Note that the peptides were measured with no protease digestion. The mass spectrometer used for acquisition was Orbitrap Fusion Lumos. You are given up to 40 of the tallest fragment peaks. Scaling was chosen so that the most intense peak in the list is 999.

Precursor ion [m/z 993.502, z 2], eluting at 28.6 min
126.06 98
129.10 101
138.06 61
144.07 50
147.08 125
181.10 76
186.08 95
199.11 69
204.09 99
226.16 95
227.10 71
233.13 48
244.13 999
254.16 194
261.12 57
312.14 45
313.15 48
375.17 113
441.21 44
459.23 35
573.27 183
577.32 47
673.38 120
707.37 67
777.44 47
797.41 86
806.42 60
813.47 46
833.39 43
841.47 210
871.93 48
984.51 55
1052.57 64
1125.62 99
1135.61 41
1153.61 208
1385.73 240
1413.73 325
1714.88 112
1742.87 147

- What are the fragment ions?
  y1 +Q (147.08), y2 +P (244.13), y3 +M (375.17), y5 +PT (573.27), y7 +PY (833.39), b2 +RP (254.16), b6 (673.38), b8 +PA (841.47), b10 +PN (1052.57), b11 +T (1153.61), b13 +PY (1413.73), b13++ (707.37), b15++ +PT (806.42), b16 +M (1742.87), b16++ (871.93), y2-NH3 (227.10), b11-H2O (1135.61), b15-H2O++ (797.41), a8 (813.47), a11 (1125.62), a13 (1385.73), a16 (1714.88), internal TP-H2O (181.10), internal TP (199.11), internal PY-CO (233.13), internal PY (261.12), internal PNT (313.15), internal TPYP (459.23)

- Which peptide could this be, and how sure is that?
  RPPPPQPAPNTPYPTMPQ
Chance of being right: 99%